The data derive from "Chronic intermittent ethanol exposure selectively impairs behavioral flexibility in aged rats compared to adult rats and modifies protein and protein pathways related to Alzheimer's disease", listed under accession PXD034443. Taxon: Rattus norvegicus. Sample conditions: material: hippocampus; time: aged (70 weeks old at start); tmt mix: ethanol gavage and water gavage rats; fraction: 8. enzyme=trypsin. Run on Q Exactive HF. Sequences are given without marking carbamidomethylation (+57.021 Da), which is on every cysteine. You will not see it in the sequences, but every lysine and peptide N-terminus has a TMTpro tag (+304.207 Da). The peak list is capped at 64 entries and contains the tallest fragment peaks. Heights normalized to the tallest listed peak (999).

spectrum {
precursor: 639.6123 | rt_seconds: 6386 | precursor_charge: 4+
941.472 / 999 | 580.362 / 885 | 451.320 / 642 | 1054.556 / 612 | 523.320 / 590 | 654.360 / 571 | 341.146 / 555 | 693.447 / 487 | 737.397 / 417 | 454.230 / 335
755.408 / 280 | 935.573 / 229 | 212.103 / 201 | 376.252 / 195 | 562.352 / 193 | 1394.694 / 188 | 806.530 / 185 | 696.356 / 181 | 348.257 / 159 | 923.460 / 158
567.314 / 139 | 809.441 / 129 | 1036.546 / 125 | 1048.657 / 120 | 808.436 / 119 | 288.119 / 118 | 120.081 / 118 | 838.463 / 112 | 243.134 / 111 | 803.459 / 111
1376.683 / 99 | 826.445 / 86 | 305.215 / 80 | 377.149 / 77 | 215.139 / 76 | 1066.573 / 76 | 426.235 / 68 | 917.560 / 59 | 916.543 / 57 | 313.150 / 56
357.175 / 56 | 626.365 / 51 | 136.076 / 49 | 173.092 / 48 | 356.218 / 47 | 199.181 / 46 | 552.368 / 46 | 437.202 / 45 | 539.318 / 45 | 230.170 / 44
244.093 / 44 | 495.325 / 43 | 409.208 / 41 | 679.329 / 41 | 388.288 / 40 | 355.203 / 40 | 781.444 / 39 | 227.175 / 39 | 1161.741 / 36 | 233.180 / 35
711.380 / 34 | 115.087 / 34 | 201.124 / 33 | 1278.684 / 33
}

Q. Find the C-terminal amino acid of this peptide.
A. Lysine, written K.

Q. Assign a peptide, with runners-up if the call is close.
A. AFMTADLPNELIELLEK (99%)

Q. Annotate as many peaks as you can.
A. imm F (120.081); internal-TA (173.092); internal-LI-28 (199.181); internal-PN (212.103); internal-EL-28 (215.139); internal-LI (227.175); internal-EL (243.134); internal-NE (244.093); internal-TAD (288.119); cleaved tag (305.215); internal-PNE (341.146); a1 (348.257); internal-ELI (356.218); internal-NEL (357.175); b1 (376.252); y1 (451.320); internal-LPNE (454.230); a2 (495.325); b2 (523.320); y2-18 (562.352); internal-PNELI (567.314); y2 (580.362); a3 (626.365); b3 (654.360); y3 (693.447); internal-PNELIE (696.356); b4-18 (737.397); b4 (755.408); y4 (806.530); b5-18 (808.436); b5 (826.445); y5-18 (917.560); b6-18 (923.460); y5 (935.573); b6 (941.472); b7-18 (1036.546); y6 (1048.657); b7 (1054.556); y7 (1161.741); b10-18 (1376.683); b10 (1394.694)

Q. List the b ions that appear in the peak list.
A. b1, b2, b3, b4, b5, b6, b7 and b10.